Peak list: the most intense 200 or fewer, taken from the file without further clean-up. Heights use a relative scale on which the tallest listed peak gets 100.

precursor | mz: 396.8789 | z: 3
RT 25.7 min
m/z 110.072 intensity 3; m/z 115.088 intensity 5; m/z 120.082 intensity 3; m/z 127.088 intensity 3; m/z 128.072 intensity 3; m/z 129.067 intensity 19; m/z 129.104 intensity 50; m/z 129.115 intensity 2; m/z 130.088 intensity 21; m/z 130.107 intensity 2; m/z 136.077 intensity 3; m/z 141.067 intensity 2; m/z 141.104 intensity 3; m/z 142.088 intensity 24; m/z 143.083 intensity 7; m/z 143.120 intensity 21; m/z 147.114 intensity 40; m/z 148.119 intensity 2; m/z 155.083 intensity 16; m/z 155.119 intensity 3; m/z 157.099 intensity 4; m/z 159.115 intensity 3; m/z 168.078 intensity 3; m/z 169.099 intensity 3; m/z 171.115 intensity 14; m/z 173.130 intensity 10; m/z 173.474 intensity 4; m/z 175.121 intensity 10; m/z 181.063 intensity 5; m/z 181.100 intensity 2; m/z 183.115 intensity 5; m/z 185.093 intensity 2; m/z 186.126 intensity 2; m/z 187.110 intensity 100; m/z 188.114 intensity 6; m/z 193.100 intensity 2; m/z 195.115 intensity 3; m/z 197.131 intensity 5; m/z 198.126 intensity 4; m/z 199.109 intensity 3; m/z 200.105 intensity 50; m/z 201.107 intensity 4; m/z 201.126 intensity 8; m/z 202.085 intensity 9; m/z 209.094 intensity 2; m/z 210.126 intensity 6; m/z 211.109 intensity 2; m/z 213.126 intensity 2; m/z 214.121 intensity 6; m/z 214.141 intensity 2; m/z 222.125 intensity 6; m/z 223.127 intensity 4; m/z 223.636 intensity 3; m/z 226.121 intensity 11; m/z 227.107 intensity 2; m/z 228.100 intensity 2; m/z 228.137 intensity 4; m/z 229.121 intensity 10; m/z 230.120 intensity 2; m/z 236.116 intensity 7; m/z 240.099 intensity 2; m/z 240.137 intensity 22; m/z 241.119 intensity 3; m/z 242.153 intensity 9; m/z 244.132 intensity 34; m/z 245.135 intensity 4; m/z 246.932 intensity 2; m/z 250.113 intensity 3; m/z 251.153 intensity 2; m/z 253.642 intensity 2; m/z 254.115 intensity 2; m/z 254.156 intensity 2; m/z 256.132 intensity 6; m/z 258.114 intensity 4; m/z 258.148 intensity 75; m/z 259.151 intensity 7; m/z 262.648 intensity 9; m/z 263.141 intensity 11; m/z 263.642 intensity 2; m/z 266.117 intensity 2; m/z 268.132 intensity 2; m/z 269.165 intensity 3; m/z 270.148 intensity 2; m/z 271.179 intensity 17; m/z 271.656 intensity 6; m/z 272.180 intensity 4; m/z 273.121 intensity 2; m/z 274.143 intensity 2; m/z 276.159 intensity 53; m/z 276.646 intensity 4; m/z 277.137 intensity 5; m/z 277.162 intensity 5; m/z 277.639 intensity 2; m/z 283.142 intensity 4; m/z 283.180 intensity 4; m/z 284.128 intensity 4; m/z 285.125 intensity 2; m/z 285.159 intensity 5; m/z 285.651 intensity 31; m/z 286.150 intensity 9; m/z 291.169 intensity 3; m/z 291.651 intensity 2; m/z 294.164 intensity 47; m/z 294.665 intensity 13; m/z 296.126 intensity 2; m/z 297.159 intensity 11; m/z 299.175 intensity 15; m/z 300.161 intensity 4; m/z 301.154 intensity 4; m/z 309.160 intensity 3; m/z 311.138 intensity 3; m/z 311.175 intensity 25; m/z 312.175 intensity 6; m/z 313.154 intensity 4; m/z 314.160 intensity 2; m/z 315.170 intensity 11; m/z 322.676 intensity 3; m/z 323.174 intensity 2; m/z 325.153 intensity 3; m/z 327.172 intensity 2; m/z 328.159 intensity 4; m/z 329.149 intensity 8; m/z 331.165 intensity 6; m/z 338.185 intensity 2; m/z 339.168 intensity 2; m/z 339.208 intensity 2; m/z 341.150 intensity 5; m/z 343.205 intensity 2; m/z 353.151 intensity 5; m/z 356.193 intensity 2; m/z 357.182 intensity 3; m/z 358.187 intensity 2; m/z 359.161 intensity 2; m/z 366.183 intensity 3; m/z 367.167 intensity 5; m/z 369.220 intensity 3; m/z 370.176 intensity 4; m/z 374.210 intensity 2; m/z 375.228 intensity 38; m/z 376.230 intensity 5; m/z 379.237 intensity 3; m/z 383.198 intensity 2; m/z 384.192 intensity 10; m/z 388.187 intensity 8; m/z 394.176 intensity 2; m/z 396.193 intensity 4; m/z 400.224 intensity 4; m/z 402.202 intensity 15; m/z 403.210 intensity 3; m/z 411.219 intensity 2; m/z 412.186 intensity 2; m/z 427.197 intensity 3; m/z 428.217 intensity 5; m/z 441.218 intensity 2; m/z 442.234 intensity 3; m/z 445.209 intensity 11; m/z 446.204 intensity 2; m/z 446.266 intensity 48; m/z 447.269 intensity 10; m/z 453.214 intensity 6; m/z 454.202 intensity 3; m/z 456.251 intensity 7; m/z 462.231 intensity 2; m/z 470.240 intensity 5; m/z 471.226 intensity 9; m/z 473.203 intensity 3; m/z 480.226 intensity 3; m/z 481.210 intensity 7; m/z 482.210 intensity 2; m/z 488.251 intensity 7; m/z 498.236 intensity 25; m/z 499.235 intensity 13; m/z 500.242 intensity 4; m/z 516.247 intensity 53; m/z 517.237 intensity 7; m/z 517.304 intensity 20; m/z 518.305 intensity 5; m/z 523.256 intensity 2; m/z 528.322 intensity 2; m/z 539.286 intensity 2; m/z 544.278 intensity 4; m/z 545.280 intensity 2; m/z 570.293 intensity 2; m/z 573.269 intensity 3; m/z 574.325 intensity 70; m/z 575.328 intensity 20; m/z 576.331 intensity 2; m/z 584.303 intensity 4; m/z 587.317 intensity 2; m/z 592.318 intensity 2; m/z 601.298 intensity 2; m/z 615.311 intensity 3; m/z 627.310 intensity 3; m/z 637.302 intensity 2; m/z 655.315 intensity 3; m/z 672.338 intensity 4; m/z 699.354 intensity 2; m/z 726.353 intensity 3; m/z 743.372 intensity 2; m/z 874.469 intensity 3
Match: AGK[Carboxymethyl]SNVGAAVEK 0.75
Measured neutral mass: 1187.615 Da
Peak identities:
129.067  b2
129.104  y1-H2O
130.088  y1-NH3
130.107  y1-H2O isotope
147.114  y1
148.119  y1 isotope
200.105  internal-GAA
201.107  internal-GAA isotope
223.636  y4 2+
228.137  internal-VGA
242.153  internal-AAV
250.113  b5-NH3 2+
258.148  y2-H2O
259.151  y2-H2O isotope
276.159  y2
277.162  y2 isotope
283.142  internal-SNV-H2O
297.159  b3-H2O
299.175  internal-VGAA
300.161  internal-AVE
301.154  internal-SNV
313.154  internal-GK[Carboxymethyl]S-H2O
315.170  b3
328.159  b7-NH3 2+
331.165  internal-GK[Carboxymethyl]S
370.176  internal-K[Carboxymethyl]SN-H2O
374.210  a4
375.228  y3
376.230  y3 isotope
384.192  b4-H2O
388.187  internal-K[Carboxymethyl]SN
402.202  b4
445.209  internal-GK[Carboxymethyl]SN
446.266  y4
447.269  y4 isotope
488.251  a5
498.236  b5-H2O
516.247  b5
517.304  y5
518.305  y5 isotope
574.325  y6
575.328  y6 isotope
576.331  y6 2nd isotope
587.317  a6
615.311  b6
655.315  b7-NH3
672.338  b7
726.353  b8-NH3
743.372  b8
874.469  y9

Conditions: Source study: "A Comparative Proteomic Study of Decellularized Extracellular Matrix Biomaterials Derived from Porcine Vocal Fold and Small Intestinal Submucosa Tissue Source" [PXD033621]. The sample under study is from Sus scrofa. Sample details: material: small intestinal submucosa; treatment: decellularized (commercial). The peptides come from proteins digested with trypsin. The instrument was Orbitrap Fusion.